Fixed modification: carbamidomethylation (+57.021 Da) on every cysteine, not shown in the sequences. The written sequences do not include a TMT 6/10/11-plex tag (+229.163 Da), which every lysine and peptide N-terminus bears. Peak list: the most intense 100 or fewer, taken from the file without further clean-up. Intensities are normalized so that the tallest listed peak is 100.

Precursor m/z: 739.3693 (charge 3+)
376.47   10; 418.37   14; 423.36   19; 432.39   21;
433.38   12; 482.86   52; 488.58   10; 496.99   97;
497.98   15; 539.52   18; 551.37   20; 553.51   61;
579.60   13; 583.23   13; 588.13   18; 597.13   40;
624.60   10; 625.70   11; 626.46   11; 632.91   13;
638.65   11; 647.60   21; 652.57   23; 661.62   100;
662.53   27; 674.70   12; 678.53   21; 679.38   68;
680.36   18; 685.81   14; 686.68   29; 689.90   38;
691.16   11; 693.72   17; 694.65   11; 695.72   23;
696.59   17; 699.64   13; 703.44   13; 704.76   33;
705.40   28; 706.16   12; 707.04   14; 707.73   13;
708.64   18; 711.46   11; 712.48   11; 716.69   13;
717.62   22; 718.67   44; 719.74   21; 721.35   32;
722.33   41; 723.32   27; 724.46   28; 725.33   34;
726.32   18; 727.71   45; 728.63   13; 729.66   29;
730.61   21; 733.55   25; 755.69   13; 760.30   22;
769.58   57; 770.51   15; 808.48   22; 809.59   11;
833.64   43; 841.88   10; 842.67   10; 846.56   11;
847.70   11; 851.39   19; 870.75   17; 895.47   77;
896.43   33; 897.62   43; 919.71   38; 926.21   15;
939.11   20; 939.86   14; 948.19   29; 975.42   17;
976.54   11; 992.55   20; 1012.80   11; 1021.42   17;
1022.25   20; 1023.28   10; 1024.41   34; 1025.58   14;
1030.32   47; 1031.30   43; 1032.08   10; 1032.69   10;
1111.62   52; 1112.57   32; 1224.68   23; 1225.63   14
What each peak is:
- y3, 423.36
- y4, 551.37
- y5, 679.38
- y6, 808.48
- y7, 895.47
- y8, 1024.41
- y9, 1111.62
- y10, 1224.68
- b4²⁺, 432.39
- b5, 992.55
- b5²⁺, 496.99
- b6²⁺, 553.51
- b7²⁺, 597.13
- b8²⁺, 661.62
- b9²⁺, 704.76
- b10²⁺, 769.58
- b11²⁺, 833.64
- b12²⁺, 897.62
- b13²⁺, 948.19
- y5+i, 680.36
- y6+i, 809.59
- y7+i, 896.43
- y8+i, 1025.58
- y9+i, 1112.57
- y10+i, 1225.63
Candidate peptides:
1. RYWQELSESEQQTFR	99%
Formula: C95[13C]4H147N26[15N]O31
Monoisotopic mass: 2215.0861 Da
Precursor mass error: -0.0 ppm
From protein: dTDP-glucose 4,6-dehydratase (Synpcc7942_2100, Q31LD9)
Position in protein: 114-128
Observed mass: 2215.086 Da
Stretches of unproven order: R1-Q4, F14-R15

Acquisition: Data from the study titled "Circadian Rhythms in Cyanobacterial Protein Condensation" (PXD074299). The sample derives from Synechococcus elongatus PCC 7942 = FACHB-805. Recorded for this sample: strain: PCC 7942; time: dawn; extract: insoluble pellet fraction. The enzyme used for digestion was trypsin. Instrument and fragmentation method: Orbitrap Fusion Lumos, CID. Expect fragment mass errors of up to 0.5 m/z.